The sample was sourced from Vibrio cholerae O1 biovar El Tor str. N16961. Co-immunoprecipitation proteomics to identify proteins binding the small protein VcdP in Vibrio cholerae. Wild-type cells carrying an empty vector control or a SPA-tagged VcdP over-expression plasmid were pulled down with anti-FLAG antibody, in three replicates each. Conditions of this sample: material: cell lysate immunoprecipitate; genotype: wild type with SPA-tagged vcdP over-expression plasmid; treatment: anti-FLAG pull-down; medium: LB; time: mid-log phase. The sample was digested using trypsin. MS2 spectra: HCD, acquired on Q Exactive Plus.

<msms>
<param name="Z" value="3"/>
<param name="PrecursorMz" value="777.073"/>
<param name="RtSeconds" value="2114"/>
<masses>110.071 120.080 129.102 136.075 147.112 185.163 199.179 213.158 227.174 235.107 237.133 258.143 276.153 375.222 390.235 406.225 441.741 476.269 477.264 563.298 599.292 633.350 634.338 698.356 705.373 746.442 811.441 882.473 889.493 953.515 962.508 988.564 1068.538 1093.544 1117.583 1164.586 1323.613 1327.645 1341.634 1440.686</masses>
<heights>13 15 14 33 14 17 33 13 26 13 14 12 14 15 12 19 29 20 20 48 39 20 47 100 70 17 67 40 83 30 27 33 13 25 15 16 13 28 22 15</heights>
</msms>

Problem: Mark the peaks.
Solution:
  698.356 b6
  889.493 y9
  705.373 y7
  811.441 b7
  563.298 y5
  634.338 y6
  882.473 b8
  599.292 b5
  136.075 imm Y
  988.564 y10
  953.515 b9
  441.741 b8^2
  1341.634 b13
  477.264 b9^2
  476.269 y4
  406.225 b7^2
  185.163 int. VI-28
  375.222 y3
  1440.686 b14
  129.102 y1-18
  237.133 b2
  147.112 y1
  276.153 y2
  110.071 imm H
  213.158 int. VI
  235.107 int. YA
  1323.613 b13-18
  1068.538 b10
  258.143 y2-18

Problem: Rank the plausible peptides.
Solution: HVYAQVIAAN(deam)GSEVIAAASTVEK
Conf.: 98%

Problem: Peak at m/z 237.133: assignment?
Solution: m/z 237.133 represents b2, namely the first 2 residues (HV), charge 1+.